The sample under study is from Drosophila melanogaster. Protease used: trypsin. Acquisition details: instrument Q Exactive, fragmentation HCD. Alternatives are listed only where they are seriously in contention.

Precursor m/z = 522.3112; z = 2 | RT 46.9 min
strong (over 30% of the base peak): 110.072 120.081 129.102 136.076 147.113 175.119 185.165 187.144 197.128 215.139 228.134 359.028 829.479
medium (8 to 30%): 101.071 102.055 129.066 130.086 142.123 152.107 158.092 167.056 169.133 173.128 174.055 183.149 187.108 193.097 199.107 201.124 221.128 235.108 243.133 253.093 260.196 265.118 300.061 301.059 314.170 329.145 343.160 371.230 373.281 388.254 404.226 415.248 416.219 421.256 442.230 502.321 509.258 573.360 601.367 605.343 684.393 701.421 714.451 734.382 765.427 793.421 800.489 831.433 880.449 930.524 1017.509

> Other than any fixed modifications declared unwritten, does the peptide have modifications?
No, none.

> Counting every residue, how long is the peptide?
It has 9 residues.

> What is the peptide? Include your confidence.
1. LTDLNVQLK (highly likely)

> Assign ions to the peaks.
ion	m/z
Q immonium	101.071
y1-H2O	129.102
y1-NH3	130.086
y1	147.113
a2	187.144
b2-H2O	197.128
b2	215.139
y2	260.196
int DLN	343.160
y3-NH3	371.230
y3	388.254
int DLNV	442.230
y5	601.367
y6	714.451
y7	829.479
y8	930.524